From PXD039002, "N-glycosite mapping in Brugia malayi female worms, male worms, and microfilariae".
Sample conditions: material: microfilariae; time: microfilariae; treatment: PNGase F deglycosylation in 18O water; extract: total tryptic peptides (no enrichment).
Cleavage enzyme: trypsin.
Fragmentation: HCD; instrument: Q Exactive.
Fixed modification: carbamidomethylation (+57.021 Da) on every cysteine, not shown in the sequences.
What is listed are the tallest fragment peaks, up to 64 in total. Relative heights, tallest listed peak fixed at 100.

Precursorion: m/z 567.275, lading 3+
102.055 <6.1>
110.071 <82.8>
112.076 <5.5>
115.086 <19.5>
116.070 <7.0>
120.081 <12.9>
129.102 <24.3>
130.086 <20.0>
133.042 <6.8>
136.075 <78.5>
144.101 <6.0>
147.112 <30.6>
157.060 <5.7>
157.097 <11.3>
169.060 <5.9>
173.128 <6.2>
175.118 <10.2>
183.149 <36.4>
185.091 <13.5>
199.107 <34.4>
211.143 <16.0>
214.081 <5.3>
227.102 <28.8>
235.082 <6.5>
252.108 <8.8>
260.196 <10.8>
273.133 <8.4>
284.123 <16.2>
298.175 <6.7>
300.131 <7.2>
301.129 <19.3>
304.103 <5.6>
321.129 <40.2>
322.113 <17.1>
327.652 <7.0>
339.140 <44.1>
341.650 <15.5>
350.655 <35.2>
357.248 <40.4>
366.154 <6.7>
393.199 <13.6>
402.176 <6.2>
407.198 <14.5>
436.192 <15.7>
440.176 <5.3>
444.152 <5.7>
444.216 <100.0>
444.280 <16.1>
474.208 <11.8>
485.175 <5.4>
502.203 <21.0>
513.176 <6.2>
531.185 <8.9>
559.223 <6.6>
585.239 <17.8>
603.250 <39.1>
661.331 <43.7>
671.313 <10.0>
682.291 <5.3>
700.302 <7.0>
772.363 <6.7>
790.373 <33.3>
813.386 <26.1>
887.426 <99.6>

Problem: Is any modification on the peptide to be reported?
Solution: No modifications to list.

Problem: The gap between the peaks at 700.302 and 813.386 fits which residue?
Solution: Peak-to-peak difference 113.084; matches leucine or isoleucine (L/I), residue mass 113.084.

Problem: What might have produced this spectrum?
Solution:
1. SNHYTPLPEGCSPLK: near certain

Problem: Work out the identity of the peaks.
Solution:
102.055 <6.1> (imm(E))
110.071 <82.8> (imm(H))
112.076 <5.5> (?)
115.086 <19.5> (?)
116.070 <7.0> (?)
120.081 <12.9> (?)
129.102 <24.3> (y1-18)
130.086 <20.0> (y1-17)
133.042 <6.8> (imm(C(cam)))
136.075 <78.5> (imm(Y))
144.101 <6.0> (?)
147.112 <30.6> (y1)
157.060 <5.7> (?)
157.097 <11.3> (internal-SP-28)
169.060 <5.9> (?)
173.128 <6.2> (?)
175.118 <10.2> (?)
183.149 <36.4> (internal-PL-28)
185.091 <13.5> (internal-SP)
199.107 <34.4> (internal-TP)
211.143 <16.0> (internal-PL)
214.081 <5.3> (?)
227.102 <28.8> (internal-PE)
235.082 <6.5> (?)
252.108 <8.8> (internal-NH)
260.196 <10.8> (y2)
273.133 <8.4> (internal-HY-28)
284.123 <16.2> (internal-PEG)
298.175 <6.7> (internal-SPL)
300.131 <7.2> (?)
301.129 <19.3> (internal-HY)
304.103 <5.6> (?)
321.129 <40.2> (b3-18)
322.113 <17.1> (b3-17)
327.652 <7.0> (?)
339.140 <44.1> (b3)
341.650 <15.5> (b6-18^2+)
350.655 <35.2> (b6^2+)
357.248 <40.4> (y3)
366.154 <6.7> (?)
393.199 <13.6> (?)
402.176 <6.2> (internal-HYT)
407.198 <14.5> (b7^2+)
436.192 <15.7> (?)
440.176 <5.3> (?)
444.152 <5.7> (internal-PEGC)
444.216 <100.0> (y8^2+)
444.280 <16.1> (y4)
474.208 <11.8> (a4)
485.175 <5.4> (b4-17)
502.203 <21.0> (b4)
513.176 <6.2> (?)
531.185 <8.9> (internal-PEGCS)
559.223 <6.6> (?)
585.239 <17.8> (b5-18)
603.250 <39.1> (b5)
661.331 <43.7> (y6)
671.313 <10.0> (?)
682.291 <5.3> (b6-18)
700.302 <7.0> (b6)
772.363 <6.7> (y7-18)
790.373 <33.3> (y7)
813.386 <26.1> (b7)
887.426 <99.6> (y8)

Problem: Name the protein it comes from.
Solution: Putative H/ACA ribonucleoprotein complex subunit 4 (Bm8359, A0A1P6CDC2), residues 54 to 68.

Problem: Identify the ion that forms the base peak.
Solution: The identity of the m/z 444.216 peak is y8^2+: the last 8 residues (PEGCSPLK), charge 2+.